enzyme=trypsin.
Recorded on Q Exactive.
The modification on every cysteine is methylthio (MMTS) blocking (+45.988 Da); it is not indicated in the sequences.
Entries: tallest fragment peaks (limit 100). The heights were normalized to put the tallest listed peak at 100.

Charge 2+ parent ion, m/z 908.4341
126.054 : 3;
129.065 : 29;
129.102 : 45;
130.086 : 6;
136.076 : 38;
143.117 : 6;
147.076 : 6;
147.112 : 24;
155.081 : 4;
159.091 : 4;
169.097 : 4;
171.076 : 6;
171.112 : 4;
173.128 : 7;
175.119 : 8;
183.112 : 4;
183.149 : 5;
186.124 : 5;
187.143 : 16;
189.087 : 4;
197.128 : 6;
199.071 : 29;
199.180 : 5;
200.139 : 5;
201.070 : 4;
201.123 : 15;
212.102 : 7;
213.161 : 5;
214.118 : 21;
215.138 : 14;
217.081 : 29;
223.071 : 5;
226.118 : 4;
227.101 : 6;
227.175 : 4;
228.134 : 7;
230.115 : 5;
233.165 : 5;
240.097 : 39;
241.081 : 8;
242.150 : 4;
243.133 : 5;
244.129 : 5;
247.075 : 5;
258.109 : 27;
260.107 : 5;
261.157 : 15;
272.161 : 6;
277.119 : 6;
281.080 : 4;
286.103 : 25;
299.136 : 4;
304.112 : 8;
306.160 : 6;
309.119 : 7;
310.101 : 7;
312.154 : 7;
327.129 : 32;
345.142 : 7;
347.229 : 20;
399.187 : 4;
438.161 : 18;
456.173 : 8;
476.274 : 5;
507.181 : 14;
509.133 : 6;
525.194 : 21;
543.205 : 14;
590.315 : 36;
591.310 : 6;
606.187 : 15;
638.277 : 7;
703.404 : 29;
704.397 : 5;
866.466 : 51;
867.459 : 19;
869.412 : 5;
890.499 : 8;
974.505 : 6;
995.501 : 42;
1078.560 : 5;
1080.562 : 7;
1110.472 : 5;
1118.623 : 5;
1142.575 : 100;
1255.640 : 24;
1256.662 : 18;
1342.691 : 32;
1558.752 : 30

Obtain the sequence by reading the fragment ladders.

Neutral precursor mass: 1814.854 Da, from m/z 908.4341 at charge 2+.

y ions, from the C-terminus, starting at water plus a proton (19.018):
y1 147.112: +128.094 = K
y3 347.229: +200.117 = maybe L/I + S, or T + V; order not shown
y4 476.274: +129.045 = E
y5 590.315: +114.041 = N
y6 703.404: +113.089 = L/I
y7 866.466: +163.062 = Y
y8 995.501: +129.035 = E
y9 1142.575: +147.074 = F
y10 1255.640: +113.065 = L/I
y11 1342.691: +87.051 = S
y13 1558.752: +216.061 = maybe D + T, or E + S; order not shown
Step from the last y ion to MH+: 257.11 = maybe A + W, or E + Q; order not shown

b ladder from the N-terminus, baseline proton = 1.007:
b2 258.109: +257.102 = maybe A + W, or E + Q; order not shown
b3 345.142: +87.033 = S

Across the two ladders, b 345.142 to the complement of y 1342.691: 129.04 = E

Putting the steps together: {257.102}SESLFEYLNE{200.117}K. This is not a full sequence. Each L may be isoleucine.

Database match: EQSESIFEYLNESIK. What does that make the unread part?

The gap of 257.102 is EQ, calculated 257.101.
The gap of 200.117 is SI, calculated 200.116.
Total: 1814.857 Da calculated, 1814.854 Da from the precursor.

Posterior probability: 0.99
Assigned peaks: 129.10 is y1-H2O | 130.09 is y1-NH3 | 136.08 is Imm-Y | 147.11 is y1 | 173.13 is int. SI-CO | 183.11 is int. SI-H2O | 189.09 is int. SE-CO | 199.07 is int. SE-H2O | 200.14 is int. LN-CO | 201.12 is int. SI | 217.08 is int. SE | 228.13 is int. LN | 230.12 is a2 | 240.10 is b2-H2O | 241.08 is b2-NH3 | 258.11 is b2 | 277.12 is int. FE | 286.10 is int. SES-H2O | 304.11 is int. SES | 327.13 is b3-H2O | 345.14 is b3 | 347.23 is y3 | 456.17 is b4-H2O | 476.27 is y4 | 543.21 is b5-H2O | 590.32 is y5 | 703.40 is y6 | 866.47 is y7 | 995.50 is y8 | 1142.58 is y9 | 1255.64 is y10 | 1342.69 is y11 | 1558.75 is y13